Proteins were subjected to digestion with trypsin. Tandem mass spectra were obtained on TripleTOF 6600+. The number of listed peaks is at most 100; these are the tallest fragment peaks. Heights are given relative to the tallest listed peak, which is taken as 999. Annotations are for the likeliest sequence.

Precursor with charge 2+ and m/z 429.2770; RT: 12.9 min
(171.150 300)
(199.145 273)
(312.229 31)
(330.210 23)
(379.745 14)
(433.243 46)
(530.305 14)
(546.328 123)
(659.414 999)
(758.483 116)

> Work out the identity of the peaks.
ion	m/z
y4	433.243
y5	546.328
y6	659.414
y6++	330.210
y7	758.483
y7++	379.745
b2	199.145
b3	312.229
a2	171.150

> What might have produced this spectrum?
VVLINATK, 99%

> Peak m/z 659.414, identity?
The m/z 659.414 peak is y6, meaning the last 6 residues (LINATK), charge 1+.

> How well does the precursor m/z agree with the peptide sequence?
The computed m/z is 429.2764; the error is therefore +1.4 ppm.

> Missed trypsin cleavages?
Missed sites: 0.